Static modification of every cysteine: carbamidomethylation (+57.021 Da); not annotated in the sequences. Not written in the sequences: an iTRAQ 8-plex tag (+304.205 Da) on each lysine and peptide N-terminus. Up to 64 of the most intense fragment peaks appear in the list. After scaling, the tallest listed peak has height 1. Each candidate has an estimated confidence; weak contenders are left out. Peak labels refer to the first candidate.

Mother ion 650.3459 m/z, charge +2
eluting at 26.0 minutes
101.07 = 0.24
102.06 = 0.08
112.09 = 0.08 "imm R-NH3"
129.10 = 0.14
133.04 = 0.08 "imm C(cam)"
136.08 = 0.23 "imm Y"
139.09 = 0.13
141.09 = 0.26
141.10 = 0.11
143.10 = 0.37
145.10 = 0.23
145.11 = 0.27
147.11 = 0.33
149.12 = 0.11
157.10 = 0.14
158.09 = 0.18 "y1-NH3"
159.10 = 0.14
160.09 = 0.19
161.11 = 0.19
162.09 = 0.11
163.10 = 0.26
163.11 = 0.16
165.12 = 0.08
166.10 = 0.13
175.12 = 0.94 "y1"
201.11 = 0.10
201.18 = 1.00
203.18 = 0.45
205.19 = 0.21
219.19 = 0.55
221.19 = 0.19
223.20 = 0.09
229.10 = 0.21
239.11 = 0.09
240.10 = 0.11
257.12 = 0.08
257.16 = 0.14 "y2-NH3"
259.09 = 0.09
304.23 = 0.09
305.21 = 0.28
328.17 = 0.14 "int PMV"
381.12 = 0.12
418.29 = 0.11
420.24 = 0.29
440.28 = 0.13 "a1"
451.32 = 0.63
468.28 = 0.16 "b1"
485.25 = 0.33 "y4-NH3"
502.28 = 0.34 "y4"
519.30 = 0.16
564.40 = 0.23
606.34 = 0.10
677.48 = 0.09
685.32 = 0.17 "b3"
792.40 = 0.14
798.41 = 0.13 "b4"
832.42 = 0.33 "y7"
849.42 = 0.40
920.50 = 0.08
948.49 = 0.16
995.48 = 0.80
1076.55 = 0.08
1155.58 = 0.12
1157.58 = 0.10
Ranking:
#1 YGCIPMVR - 98%
Modifications: only the fixed ones
Elemental formula: C50[13C]7H94N15[15N]O14S2
Precursor mass error: -0.7 ppm
Bond coverage: 4 of 7
Source protein: Glycogen synthase (glgA, B0JPD7)
Position in protein: 370-377

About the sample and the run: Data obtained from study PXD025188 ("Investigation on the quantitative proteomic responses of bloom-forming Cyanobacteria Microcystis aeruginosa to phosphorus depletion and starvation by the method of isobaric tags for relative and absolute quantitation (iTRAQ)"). The sample material stems from Microcystis aeruginosa. Sample details: strain: FACHB-905; material: cells; medium: BG-11 with varied phosphorus; time: 7 days; mixed conditions: phosphorus 5.4 mg/L (2 replicates), 0.054 mg/L (3 replicates), 0 mg/L (3 replicates); fraction: SCX fraction 5. Digestion protease: trypsin. Instrument = Q Exactive HF; fragmentation = HCD.